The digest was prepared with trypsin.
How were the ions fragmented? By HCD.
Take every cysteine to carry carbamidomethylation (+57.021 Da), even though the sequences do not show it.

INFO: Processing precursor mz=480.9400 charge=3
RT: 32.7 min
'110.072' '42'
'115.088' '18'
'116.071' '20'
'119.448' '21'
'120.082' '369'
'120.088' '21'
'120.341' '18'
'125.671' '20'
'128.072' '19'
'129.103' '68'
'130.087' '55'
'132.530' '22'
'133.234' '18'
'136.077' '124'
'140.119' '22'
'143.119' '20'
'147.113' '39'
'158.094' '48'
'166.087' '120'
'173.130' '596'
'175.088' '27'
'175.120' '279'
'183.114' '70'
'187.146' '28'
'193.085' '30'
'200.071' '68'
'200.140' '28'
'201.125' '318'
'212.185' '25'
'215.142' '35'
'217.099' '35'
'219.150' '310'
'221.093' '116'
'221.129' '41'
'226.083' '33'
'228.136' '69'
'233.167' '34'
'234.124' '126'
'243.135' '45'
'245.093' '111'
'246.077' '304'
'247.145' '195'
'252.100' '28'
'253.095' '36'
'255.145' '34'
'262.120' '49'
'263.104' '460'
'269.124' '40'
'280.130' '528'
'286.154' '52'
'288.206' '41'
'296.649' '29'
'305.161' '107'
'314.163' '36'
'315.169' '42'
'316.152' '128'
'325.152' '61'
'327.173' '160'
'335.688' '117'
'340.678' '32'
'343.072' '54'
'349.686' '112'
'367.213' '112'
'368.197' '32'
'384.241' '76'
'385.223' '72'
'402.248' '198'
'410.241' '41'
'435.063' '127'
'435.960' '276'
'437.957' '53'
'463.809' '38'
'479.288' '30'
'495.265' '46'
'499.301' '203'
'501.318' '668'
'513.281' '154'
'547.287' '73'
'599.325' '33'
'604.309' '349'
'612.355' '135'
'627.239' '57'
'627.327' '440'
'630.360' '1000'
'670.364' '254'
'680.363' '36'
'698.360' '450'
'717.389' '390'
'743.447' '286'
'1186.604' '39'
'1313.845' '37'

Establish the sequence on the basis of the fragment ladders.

The neutral mass is 1439.798 Da for the 3+ precursor at m/z 480.9400.

y ladder, starting at 19.018 for water plus a proton, read from the C-terminus:
y1 175.120: +156.102 = R
y2 288.206: +113.086 = L/I
y3 402.248: +114.042 = N
y4 501.318: +99.070 = V
y5 630.360: +129.042 = E
y6 743.447: +113.087 = L/I
Whole peptide (MH+) minus the last y ion: 697.36 = a stretch that the mass alone does not identify

b ladder, starting at 1.007 for a proton, read from the N-terminus:
b2 286.154: +285.147 = a gap, perhaps E + R, or V + W
b3 385.223: +99.069 = V
b4 513.281: +128.058 = Q
b5 627.327: +114.046 = N
b6 698.360: +71.033 = A

From these steps alone: <gap 285.147>VQNALEVNLR. Leu and Ile weigh the same, so both are written L.

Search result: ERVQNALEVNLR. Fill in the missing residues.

285.147 = ER (calculated 285.144)
Whole peptide: calculated 1439.784 Da, measured 1439.798.

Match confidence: high, 99%
Peak labels:
158.094  y1-NH3
175.120  y1
269.124  b2-NH3
286.154  b2
288.206  y2
305.161  b5-H2O++
314.163  b5++
340.678  b6-H2O++
349.686  b6++
367.213  b3-H2O
368.197  b3-NH3
384.241  y3-H2O
385.223  b3
402.248  y3
495.265  b4-H2O
501.318  y4
513.281  b4
612.355  y5-H2O
627.327  b5
630.360  y5
670.364  a6
680.363  b6-H2O
698.360  b6
743.447  y6